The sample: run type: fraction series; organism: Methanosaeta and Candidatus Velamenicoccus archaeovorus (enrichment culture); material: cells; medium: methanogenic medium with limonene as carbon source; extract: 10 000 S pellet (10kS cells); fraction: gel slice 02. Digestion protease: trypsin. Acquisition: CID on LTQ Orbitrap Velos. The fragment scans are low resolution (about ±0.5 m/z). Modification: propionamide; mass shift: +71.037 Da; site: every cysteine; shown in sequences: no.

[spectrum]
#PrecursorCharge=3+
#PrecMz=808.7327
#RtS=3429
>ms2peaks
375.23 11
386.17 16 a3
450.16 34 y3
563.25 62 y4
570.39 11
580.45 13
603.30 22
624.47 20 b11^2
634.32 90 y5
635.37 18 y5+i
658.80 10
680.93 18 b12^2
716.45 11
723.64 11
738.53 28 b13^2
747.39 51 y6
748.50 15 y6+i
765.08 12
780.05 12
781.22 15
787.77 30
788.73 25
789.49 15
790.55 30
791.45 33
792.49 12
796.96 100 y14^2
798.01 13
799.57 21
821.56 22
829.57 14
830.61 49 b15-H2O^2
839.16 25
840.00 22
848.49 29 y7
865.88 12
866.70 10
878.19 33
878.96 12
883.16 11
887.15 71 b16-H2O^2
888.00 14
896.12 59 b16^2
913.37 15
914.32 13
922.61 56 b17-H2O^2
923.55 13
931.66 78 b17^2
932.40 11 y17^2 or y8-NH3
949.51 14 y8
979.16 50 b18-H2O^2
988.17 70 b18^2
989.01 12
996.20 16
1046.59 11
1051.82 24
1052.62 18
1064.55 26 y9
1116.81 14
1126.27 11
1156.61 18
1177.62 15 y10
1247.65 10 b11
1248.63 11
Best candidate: YIHM[Oxidation]GLTSNDVLDTTLALQM[Oxidation]R (99%)
Mass error: -2.6 ppm; Intensity explained: 60%; Cleavages seen: 9 of 20